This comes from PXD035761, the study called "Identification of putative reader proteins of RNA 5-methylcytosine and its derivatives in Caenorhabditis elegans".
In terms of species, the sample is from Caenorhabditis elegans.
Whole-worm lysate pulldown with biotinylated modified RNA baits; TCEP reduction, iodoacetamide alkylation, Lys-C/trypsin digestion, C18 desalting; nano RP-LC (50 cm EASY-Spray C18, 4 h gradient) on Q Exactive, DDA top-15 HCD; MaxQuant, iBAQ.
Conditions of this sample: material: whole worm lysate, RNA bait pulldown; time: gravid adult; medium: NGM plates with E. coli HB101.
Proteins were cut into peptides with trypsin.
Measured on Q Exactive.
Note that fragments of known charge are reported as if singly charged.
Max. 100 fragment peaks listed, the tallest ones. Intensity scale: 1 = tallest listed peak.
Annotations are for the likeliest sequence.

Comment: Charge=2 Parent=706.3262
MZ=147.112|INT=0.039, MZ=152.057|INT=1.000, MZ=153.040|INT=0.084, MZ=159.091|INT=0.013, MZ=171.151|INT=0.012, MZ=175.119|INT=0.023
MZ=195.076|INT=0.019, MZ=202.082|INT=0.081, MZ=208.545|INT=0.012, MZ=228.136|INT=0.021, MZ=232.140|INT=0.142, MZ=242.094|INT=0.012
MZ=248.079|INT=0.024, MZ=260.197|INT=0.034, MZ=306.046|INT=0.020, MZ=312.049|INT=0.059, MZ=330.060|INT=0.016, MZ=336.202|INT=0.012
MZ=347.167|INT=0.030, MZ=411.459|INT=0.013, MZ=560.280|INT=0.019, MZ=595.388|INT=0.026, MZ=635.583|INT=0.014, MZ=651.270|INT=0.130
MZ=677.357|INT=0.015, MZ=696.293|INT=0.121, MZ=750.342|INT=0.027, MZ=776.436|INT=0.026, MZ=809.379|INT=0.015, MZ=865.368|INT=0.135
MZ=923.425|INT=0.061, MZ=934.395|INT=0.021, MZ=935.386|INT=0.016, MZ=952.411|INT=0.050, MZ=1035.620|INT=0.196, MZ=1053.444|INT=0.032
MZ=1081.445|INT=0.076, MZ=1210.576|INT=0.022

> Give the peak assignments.
- y1 +R, 175.119
- y2 +G, 232.140
- y3 +N(deam), 347.167
- y6 +SFD, 696.293
- y7 +I, 809.379
- y8 +N, 923.425
- y11 +SSI, 1210.576
- b2 +NS, 202.082

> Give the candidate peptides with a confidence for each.
1) NSSSINISFDN(deam)GR [near certain]

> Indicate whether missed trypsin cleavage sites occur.
The peptide contains none.

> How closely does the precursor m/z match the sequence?
Theoretical m/z = 706.3260, thus error = +0.2 ppm.

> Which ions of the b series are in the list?
b2.

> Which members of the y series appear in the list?
y1, y2, y3, y6, y7, y8 and y11.